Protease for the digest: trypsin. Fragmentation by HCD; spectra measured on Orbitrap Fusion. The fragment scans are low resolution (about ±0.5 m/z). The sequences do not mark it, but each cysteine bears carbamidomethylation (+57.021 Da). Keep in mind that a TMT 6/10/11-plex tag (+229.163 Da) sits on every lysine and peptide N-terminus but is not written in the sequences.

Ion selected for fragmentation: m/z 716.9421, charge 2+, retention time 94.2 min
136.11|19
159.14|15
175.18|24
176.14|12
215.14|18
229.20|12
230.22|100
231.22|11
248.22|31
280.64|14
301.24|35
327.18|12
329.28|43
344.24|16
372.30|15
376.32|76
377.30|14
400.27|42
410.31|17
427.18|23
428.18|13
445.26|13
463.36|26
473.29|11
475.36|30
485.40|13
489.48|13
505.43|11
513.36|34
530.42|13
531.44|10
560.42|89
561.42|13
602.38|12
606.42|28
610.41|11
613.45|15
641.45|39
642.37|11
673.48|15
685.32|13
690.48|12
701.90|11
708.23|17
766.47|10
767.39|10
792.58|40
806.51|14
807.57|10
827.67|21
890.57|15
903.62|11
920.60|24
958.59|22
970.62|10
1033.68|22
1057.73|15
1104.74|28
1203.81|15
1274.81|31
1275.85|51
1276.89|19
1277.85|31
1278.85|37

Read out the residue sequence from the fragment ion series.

In neutral form, the 2+ precursor at m/z 716.9421 has a mass of 1431.870 Da.

Series: y; read from: C-terminus; start: water plus a proton (19.018):
y1 376.32: +357.30 = K(+229.16)
y2 475.36: +99.04 = V
y3 606.42: +131.06 = M
y4 792.58: +186.16 = W
y5 920.60: +128.02 = Q
y6 1033.68: +113.08 = L/I
y7 1104.74: +71.06 = A
From the end of the y ladder to the whole peptide (MH+): 328.14 = V with the terminal +229.16

b series read N-terminus first; origin at a proton (1.007):
b1 329.28: +328.27 = V with the terminal +229.16
b2 400.27: +70.99 = A
b3 513.36: +113.09 = L/I
b4 641.45: +128.09 = Q
b5 827.67: +186.22 = W
b6 958.59: +130.92 = M
b7 1057.73: +99.14 = V
How far from the last b ion to MH+ minus water? 357.14 = K(+229.16)

Peptide matched to the spectrum: VALQWMVK, computed mass 1431.868 Da. The steps do not tell L from I, so the letters chosen there are not shown by the ladders.

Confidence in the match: 0.99
Matched peaks: 376.32 y_1, 475.36 y_2, 606.42 y_3, 792.58 y_4, 920.60 y_5, 1033.68 y_6, 1104.74 y_7, 329.28 b_1, 400.27 b_2, 513.36 b_3, 641.45 b_4, 827.67 b_5, 958.59 b_6, 1057.73 b_7, 301.24 a_1, 372.30 a_2, 485.40 a_3, 613.45 a_4, 708.23 parent-H2O²⁺, 159.14 immonium W, 377.30 y_1 13C, 642.37 b_4 13C